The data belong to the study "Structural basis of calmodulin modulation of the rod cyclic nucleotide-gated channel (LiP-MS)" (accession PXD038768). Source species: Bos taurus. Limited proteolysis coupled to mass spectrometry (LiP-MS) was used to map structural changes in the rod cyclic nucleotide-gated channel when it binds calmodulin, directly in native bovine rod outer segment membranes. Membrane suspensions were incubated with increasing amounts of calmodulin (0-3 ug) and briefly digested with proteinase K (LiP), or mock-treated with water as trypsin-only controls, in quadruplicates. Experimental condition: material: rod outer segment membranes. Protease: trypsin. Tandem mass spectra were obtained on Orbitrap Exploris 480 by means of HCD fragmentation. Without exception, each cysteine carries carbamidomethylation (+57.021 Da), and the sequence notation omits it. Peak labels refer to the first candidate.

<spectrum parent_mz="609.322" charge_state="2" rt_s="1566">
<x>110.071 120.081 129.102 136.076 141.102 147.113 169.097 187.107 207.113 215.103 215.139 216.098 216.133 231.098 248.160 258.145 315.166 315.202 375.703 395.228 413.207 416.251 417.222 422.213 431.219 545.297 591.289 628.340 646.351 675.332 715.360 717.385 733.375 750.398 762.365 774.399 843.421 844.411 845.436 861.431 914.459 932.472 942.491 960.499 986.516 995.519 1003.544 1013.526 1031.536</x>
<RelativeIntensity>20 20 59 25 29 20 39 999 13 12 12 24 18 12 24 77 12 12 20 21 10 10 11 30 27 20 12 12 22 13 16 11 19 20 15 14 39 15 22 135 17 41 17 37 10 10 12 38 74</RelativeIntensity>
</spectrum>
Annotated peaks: y3 +APA (258.145); b2 +VS (187.107); b3 +K (315.202); b4 +T (416.251); b5 +E (545.297); b7 +TS (733.375); b8 +Q (861.431); b8^2 (431.219); b9 +V (960.499); b10 +A (1031.536); b2-H2O (169.097); b7-H2O (715.360); b8-H2O (843.421); b8-NH3 (844.411); b8-H2O^2 (422.213); b9-H2O (942.491); b10-H2O (1013.526); a10 (1003.544); int(SQ) (216.098); int(SK) (216.133); int(TE) (231.098); int(SQV) (315.166)
Proposed sequence: VSKTETSQVAPA
How sure: 99%
Lower-ranked matches: none close
PTMs: none
Chemical formula: C51H88N14O20
Calculated monoisotopic mass: 1216.6299 Da
Explained intensity: 77%
Bonds covered: 8 of 11
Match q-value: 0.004
Protein match: Rhodopsin (RHO, P02699)
Taxon: Bos taurus
Neutral mass: 1216.629 Da
Cleavage: one end was not made by the enzyme